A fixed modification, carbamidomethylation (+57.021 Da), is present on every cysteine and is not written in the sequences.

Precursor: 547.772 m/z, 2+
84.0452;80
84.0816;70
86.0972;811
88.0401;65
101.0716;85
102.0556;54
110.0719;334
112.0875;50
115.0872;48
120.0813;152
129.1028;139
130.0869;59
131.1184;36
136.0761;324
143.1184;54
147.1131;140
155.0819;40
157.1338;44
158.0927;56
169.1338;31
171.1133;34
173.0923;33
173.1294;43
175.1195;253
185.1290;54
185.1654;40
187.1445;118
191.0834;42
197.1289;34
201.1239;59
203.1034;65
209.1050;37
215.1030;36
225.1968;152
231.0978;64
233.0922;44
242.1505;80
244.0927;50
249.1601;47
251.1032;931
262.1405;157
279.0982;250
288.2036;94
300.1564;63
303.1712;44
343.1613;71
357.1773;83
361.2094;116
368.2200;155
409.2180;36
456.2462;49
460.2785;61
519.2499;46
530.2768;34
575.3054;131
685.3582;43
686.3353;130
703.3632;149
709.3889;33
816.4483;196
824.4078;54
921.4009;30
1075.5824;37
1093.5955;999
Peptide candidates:
  DYLQDVVDK | near certain
Calculated monoisotopic mass: 1093.5292 Da
Backbone bonds with an ion: 7 of 8
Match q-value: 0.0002
Organism: Streptomyces rimosus
Precursor neutral mass: 1093.529 Da
Residues the ladder does not order: D1-Y2
Interpreted peaks:
- 84.0452: imm(Q-NH3)
- 84.0816: imm(K-NH3)
- 86.0972: imm(L/I)
- 88.0401: a1
- 101.0716: imm(Q)
- 129.1028: y1-H2O
- 130.0869: y1-NH3
- 136.0761: imm(Y)
- 147.1131: y1
- 215.1030: internal DV
- 242.1505: internal LQ
- 244.0927: internal QD
- 251.1032: a2
- 262.1405: y2
- 279.0982: b2
- 343.1613: internal QDV
- 357.1773: internal LQD
- 361.2094: y3
- 456.2462: internal LQDV
- 460.2785: y4
- 575.3054: y5
- 685.3582: y6-H2O
- 686.3353: y6-NH3
- 703.3632: y6
- 816.4483: y7

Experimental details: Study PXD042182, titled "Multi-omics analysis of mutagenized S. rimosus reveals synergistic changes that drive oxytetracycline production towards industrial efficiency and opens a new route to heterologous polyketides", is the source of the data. The sample derives from Streptomyces rimosus subsp. rimosus. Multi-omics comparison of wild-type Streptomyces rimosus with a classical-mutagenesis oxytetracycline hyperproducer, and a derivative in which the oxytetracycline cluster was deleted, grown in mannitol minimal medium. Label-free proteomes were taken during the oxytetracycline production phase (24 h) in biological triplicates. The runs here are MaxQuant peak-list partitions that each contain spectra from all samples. Conditions of this sample: material: cells. Peptides were produced with trypsin as the protease. What were the spectra measured on? Q Exactive HF. The peak lists were processed by MaxQuant, which moves fragments of known charge to their 1+ m/z.